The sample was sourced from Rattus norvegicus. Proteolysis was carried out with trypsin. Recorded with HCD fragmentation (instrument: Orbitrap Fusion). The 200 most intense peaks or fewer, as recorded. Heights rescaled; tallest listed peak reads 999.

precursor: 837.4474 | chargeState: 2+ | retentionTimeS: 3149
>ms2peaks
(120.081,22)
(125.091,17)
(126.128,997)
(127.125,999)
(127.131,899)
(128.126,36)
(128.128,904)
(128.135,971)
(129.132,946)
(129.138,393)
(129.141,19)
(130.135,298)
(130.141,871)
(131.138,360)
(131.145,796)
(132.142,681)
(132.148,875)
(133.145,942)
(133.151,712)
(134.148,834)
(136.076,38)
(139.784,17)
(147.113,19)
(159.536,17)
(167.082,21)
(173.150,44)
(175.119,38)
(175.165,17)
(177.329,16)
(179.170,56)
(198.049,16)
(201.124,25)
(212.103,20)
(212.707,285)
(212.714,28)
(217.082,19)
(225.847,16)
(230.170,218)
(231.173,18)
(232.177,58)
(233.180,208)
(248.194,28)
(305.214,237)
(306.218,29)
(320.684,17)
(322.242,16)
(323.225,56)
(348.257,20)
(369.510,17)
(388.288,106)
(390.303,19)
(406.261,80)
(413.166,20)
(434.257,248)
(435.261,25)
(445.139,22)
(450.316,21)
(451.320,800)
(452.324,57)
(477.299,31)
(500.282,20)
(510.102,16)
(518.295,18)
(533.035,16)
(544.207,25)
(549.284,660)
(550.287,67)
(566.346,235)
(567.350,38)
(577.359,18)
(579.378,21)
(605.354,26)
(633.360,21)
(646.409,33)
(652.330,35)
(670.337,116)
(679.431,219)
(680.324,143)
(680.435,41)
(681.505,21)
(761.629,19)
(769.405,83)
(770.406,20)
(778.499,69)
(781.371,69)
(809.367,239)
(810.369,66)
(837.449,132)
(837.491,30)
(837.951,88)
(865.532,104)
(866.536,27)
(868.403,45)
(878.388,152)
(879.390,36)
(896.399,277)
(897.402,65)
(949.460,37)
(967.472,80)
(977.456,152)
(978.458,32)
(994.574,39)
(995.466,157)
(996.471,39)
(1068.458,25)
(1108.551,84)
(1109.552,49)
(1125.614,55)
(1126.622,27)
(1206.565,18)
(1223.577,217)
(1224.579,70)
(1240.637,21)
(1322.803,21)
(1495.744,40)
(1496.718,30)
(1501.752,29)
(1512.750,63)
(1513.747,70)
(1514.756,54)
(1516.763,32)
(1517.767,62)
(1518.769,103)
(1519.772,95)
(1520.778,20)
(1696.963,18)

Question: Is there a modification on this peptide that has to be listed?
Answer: Yes, record a TMTpro tag on the N-terminus and a TMTpro tag on K9.

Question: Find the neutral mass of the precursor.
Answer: The m/z less the proton mass (1.00728), all multiplied by 2, is 1672.880 Da.

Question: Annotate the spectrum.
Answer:
reporter 127.125
reporter 126.128
reporter 128.135
reporter 129.132
reporter 133.145
reporter 128.128
reporter 127.131
reporter 132.148
reporter 130.141
reporter 134.148
y1 451.320
reporter 131.145
reporter 133.151
reporter 132.142
b2 549.284
reporter 129.138
reporter 131.138
reporter 130.135
b5 896.399
b1 434.257
b4 809.367
cleaved tag 305.214
y2 566.346
y3 679.431
b8 1223.577
b6 995.466
b6-H2O 977.456
b5-H2O 878.388
b3 680.324
parent++ 837.449
y5 865.532
parent++ iso1 837.951
b7 1108.551
a1 406.261
a6 967.472
b8 iso1 1224.579
a4 781.371
y4 778.499
b2 iso1 550.287
b4 iso1 810.369
b5 iso1 897.402
y1 iso1 452.324
y7 1125.614
b7 iso1 1109.552
a5 868.403
y3 iso1 680.435
b6 iso1 996.471
y6 994.574
y2 iso1 567.350
b5-H2O iso1 879.390
reporter 128.126
a3 652.330
b6-H2O iso1 978.458
cleaved tag iso1 306.218
y5 iso1 866.536
y7 iso1 1126.622
b1 iso1 435.261
y8 1240.637
int ES 217.082
reporter 129.141

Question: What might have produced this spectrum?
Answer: (+304.21)-EDMESVLDK(+304.21) [0.99]

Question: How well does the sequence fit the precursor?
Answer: Error in ppm: -2.2 (calculated m/z 837.4492).

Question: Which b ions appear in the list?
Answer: b1, b2, b3, b4, b5, b6, b7 and b8.